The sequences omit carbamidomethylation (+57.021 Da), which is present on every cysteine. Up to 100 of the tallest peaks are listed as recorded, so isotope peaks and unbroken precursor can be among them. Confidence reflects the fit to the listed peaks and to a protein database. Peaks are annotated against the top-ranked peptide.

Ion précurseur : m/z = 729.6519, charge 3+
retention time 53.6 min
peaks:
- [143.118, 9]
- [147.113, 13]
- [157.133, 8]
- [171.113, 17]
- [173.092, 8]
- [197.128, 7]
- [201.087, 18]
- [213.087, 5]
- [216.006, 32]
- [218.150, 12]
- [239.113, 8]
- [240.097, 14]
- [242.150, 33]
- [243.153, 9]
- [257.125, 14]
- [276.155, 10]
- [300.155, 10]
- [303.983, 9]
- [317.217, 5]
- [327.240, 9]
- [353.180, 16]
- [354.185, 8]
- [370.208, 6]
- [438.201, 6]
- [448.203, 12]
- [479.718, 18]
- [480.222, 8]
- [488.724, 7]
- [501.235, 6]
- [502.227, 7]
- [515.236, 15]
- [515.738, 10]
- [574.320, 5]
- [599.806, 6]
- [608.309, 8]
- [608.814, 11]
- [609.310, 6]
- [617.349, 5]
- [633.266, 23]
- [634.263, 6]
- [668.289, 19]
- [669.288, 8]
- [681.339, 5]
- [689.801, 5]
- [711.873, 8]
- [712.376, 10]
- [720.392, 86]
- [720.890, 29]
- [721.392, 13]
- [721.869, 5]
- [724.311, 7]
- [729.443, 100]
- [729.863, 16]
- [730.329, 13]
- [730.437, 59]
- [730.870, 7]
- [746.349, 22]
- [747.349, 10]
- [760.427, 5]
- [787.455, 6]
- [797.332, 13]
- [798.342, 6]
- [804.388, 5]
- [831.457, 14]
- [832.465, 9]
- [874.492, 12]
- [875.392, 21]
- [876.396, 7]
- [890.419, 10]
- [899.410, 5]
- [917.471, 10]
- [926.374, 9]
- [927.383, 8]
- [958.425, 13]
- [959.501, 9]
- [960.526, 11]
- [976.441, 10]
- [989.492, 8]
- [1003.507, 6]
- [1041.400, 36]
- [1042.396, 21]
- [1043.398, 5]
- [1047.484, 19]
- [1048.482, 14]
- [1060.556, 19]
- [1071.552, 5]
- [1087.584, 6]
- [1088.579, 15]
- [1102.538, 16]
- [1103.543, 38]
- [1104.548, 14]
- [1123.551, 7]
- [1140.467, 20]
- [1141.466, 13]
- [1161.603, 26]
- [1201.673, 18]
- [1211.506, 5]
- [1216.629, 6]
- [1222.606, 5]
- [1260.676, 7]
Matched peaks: 147.113: y1, 276.155: y2, 448.203: y4, 668.289: y6, 797.332: y7, 926.374: y8, 1041.400: y9, 1140.467: y10, 1211.506: y11, 502.227: b4, 633.266: b5, 746.349: b6, 875.392: b7, 438.201: b7^2+, 976.441: b8, 488.724: b8^2+, 1047.484: b9, 479.718: b8-H2O^2+, 515.236: b9-H2O^2+, 480.222: b8-H2O^2+ 13C, 515.738: b9-H2O^2+ 13C, 669.288: y6 13C, 747.349: b6 13C, 798.342: y7 13C, 876.396: b7 13C, 927.383: y8 13C, 1042.396: y9 13C, 1043.398: y9 13C2, 1048.482: b9 13C, 1141.466: y10 13C
Suggested sequence: RDTEMLETAVDEEGYGDEK
Confidence in the match: 99%
Mods: none | Monoisotopic mass: 2185.9321 Da | Bond coverage: 13 of 18 | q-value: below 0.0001 | Source protein: FMR1 neighbor (FMR1NB, F1N5M5) | Location: 254-272

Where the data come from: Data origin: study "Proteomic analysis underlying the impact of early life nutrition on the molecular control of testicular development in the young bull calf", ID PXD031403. Sample from Bos taurus. Recorded for this sample: material: testes parenchyma. Protease: trypsin. Recorded with HCD fragmentation (instrument: Q Exactive).